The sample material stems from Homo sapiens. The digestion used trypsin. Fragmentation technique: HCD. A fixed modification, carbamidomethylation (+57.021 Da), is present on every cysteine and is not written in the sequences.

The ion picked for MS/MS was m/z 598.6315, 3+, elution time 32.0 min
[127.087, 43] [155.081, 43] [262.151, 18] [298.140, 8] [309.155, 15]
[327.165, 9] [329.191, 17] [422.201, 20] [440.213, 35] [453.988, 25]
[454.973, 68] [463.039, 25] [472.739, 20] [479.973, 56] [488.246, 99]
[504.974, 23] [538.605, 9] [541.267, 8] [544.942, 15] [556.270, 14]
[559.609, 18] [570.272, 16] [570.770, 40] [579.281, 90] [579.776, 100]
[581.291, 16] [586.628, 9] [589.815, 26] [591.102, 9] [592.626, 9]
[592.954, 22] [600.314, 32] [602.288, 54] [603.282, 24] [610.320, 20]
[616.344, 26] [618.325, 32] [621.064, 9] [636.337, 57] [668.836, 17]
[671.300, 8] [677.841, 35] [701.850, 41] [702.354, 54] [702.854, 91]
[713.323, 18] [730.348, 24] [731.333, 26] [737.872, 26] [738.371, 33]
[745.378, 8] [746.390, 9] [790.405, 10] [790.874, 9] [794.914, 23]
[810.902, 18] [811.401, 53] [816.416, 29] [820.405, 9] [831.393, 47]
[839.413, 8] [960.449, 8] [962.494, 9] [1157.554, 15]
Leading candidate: GPPSTPVPTQTQNPESR with an M+1 precursor
Certainty: 0.90
Modifications: none; Chemical formula: C75H121N23O28; Matched intensity: 43%; From protein: Protein cordon-bleu (COBL, O75128); Position in protein: 790-806; Protein's organism: Homo sapiens; Order taken from the database: G1-P2, P3-T5, P6-V7, P8-Q10, P14-E15, S16-R17
Identified fragments: 262.151 is y2 | 488.246 is y4 | 602.288 is y5 | 730.348 is y6 | 831.393 is y7 | 1157.554 is y10 | 579.281 is y10++ | 155.081 is b2 | 440.213 is b5 | 636.337 is b7 | 962.494 is b10 | 713.323 is y6-NH3 | 570.272 is y10-H2O++ | 570.770 is y10-NH3++ | 810.902 is y15-H2O++ | 811.401 is y15-NH3++ | 422.201 is b5-H2O | 618.325 is b7-H2O | 127.087 is a2 | 592.626 is p-NH3+++ | 309.155 is internal-PTQ-H2O | 327.165 is internal-PTQ | 556.270 is internal-PTQTQ